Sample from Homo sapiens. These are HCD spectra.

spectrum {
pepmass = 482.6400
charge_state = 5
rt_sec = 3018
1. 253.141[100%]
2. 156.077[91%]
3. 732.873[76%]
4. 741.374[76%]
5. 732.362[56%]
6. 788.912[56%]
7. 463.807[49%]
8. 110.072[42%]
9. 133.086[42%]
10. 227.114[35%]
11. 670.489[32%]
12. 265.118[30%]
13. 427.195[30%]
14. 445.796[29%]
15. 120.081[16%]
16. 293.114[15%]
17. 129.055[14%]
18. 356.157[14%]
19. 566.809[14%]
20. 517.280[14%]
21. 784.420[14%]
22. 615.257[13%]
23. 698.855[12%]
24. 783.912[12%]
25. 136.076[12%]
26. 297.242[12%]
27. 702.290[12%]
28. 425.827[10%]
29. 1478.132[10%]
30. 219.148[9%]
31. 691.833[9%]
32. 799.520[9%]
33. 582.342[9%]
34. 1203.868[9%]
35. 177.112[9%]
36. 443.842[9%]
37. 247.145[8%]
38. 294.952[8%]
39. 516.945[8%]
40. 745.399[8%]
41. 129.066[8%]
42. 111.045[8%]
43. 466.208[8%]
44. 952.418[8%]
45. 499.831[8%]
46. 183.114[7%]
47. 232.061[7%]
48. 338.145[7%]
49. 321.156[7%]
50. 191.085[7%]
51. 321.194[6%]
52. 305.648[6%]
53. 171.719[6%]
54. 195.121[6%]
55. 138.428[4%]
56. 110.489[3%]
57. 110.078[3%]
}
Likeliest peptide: VFVHVYIHHFDSILSMGAEAH
Estimated confidence: 0.90
Other candidates: none close
Modified residues: none
Formula: C112H161N29O29S
Monoisotopic mass: 2408.1736 Da
Mass error: -4.1 ppm
Intensity explained: 46%
Protein: MOB kinase activator 3C (MOB3C, Q70IA8)
Residues: 161-181
Taxon: Homo sapiens
Order not shown by the fragments: V1-F2, V3-V5, I7-H9, F10-S12, M16-G17
Marked peaks: 110.072 imm. H, 120.081 imm. F, 129.066 internal-GA, 136.076 imm. Y, 156.077 y1, 219.148 a2, 227.114 y2, 247.145 b2, 338.145 y3-H2O, 356.157 y3, 427.195 y4, 466.208 y5-H2O, 566.809 b9^2+, 582.342 b5, 615.257 y6, 702.290 y7, 732.362 b12-H2O^2+, 741.374 b12^2+, 745.399 b6, 788.912 b13-H2O^2+